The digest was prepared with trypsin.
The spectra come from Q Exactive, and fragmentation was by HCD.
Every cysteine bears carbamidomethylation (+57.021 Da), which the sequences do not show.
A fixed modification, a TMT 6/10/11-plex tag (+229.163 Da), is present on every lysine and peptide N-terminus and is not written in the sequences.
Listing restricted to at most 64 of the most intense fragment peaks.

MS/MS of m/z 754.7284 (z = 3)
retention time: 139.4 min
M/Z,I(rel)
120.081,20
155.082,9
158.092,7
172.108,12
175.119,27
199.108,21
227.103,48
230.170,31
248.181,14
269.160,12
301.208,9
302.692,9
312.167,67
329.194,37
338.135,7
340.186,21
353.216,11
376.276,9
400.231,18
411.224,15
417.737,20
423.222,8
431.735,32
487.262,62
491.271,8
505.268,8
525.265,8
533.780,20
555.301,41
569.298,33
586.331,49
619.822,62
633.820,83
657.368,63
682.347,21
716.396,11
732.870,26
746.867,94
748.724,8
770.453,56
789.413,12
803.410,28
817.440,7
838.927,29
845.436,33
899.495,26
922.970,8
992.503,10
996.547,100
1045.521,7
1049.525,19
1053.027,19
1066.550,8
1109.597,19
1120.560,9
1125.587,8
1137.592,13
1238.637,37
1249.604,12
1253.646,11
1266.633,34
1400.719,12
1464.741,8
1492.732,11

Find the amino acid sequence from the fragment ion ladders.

Precursor m/z 754.7284 at 3+ works out to 2261.163 Da neutral mass.

In the y series, reading runs from the C-terminus and begins at water plus a proton (19.018):
y1 175.119: +156.101 = R
y3 329.194: +154.075 = a gap (could be G + P, in either order)
y4 400.231: +71.037 = A
y5 487.262: +87.031 = S
y6 586.331: +99.069 = V
y7 657.368: +71.037 = A
y8 770.453: +113.085 = L/I
y9 899.495: +129.042 = E
y10 996.547: +97.052 = P
y11 1125.587: +129.040 = E
y(n) 1253.646: +128.059 = a gap (could be Q, or A + G, in either order)
y(n) 1400.719: +147.073 = F
From the last y ion to the intact peptide (MH+): 861.45 = an unread stretch

b ions in order from the N-terminus, measured from a proton (1.007):
b1 301.208: +300.201 = A with the terminal +229.16
b(n) 1066.550: +765.342 = an unread stretch
b(n) 1137.592: +71.042 = A
b(n) 1266.633: +129.041 = E
b(n) 1492.732: +226.099 = a gap (could be E + P, in either order)

From b 301.208, y 1400.719 and the neutral mass: 561.25 = an unread stretch
From b 1066.550, y 1253.646 and the neutral mass: 57.02 = G

These singly charged ions give only part of the sequence: A{561.25}FGAEPELAVSA{154.075}R. L = Leu or Ile.

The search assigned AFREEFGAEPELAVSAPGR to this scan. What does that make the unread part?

Gap 561.25 -> FREE (561.255)
Gap 154.075 -> PG (154.074)
Calculated mass 2261.164 Da; observed 2261.163 Da.

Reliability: 99%
Ion assignments: 175.119 (y1); 329.194 (y3); 400.231 (y4); 487.262 (y5); 586.331 (y6); 657.368 (y7); 770.453 (y8); 899.495 (y9); 996.547 (y10); 1125.587 (y11); 1253.646 (y13); 1400.719 (y14); 301.208 (b1); 302.692 (b3^2); 431.735 (b5^2); 505.268 (b6^2); 1066.550 (b7); 533.780 (b7^2); 1137.592 (b8); 569.298 (b8^2); 1266.633 (b9); 633.820 (b9^2); 682.347 (b10^2); 1492.732 (b11); 746.867 (b11^2); 803.410 (b12^2); 838.927 (b13^2); 158.092 (y1-17); 312.167 (y3-17); 716.396 (b4-17); 845.436 (b5-17); 423.222 (b5-17^2); 992.503 (b6-17); 1049.525 (b7-17); 525.265 (b7-17^2); 1120.560 (b8-17); 1249.604 (b9-17); 922.970 (b15-18^2); 1109.597 (a8); 1238.637 (a9); 1464.741 (a11); 748.724 (precursor-18^3); 155.082 (int. PG); 199.108 (int. EP-28); 227.103 (int. EP); 340.186 (int. PEL); 411.224 (int. PELA); 120.081 (immonium F); 230.170 (cleaved tag)